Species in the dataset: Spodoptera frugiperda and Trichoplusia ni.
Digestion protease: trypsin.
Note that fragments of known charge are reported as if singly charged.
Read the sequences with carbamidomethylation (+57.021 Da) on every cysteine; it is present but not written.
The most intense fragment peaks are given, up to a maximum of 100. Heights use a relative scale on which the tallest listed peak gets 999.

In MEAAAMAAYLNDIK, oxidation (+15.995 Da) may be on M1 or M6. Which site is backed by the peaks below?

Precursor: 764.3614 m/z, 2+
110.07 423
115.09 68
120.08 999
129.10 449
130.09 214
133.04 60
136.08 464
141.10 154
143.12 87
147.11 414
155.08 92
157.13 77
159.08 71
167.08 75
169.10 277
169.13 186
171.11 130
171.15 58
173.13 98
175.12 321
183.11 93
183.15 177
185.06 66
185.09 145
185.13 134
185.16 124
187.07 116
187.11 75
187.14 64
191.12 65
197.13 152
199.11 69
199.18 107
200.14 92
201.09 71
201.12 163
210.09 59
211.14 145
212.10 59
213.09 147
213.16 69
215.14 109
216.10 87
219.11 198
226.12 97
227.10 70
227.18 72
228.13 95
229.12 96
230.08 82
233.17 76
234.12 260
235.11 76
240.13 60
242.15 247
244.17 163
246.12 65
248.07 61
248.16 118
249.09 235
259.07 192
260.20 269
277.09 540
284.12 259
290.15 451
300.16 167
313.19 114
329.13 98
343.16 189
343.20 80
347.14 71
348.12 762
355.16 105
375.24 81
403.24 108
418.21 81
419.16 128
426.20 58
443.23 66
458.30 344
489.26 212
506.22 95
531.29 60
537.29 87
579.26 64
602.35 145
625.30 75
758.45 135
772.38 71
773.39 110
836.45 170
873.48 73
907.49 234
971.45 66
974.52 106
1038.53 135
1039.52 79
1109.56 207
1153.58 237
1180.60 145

M1, not M6, is consistent with b2+ at 277.09, b3+ at 348.12 and y10+ at 1109.56. The residue carrying it is M1: M(+15.99)EAAAMAAYLNDIK.

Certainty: confident
Annotation:
ion	m/z
b3+	348.12
b2+	277.09
imm(Y)	136.08
y1-H2O+	129.10
y1+	147.11
y2+	260.20
b3-CH4SO+	284.12
a2+	249.09
y8+	907.49
y1-NH3+	130.09
y4+	489.26
y10+	1109.56
b2-H2O+	259.07
int LND	343.16
y7+	836.45
b2-CH4SO+	213.09
y5+	602.35
y11+	1180.60
y9+	1038.53
b4+	419.16
b4-CH4SO+	355.16
b5-CH4SO+	426.20